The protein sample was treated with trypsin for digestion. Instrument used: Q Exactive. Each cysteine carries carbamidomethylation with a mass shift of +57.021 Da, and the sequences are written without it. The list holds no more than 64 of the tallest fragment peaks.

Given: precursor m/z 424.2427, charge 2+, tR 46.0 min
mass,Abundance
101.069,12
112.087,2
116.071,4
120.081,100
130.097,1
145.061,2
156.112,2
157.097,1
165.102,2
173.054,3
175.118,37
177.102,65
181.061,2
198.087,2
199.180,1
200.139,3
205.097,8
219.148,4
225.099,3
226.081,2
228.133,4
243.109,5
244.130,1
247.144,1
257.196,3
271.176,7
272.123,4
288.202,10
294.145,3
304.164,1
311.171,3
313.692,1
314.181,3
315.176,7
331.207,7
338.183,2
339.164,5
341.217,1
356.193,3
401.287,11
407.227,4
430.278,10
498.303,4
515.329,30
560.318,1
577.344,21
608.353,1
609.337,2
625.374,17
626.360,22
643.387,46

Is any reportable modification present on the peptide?
No.

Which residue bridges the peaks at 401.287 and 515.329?
The gap comes to 114.042. The residue that fits is asparagine (N), residue mass 114.043.

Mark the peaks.
175.12 y1 +R | 288.20 y2 +I | 401.29 y3 +L | 515.33 y4 +N | 643.39 y5 +Q | 205.10 b2 +GF | 271.18 y2-NH3 | 498.30 y4-NH3 | 626.36 y5-NH3 | 177.10 a2 | 200.14 internal NL-CO | 228.13 internal NL | 243.11 internal QN | 341.22 internal NLI | 356.19 internal QNL | 112.09 immonium R-NH3 | 120.08 immonium F

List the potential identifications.
* GFQNLIR - confident

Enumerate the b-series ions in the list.
b2.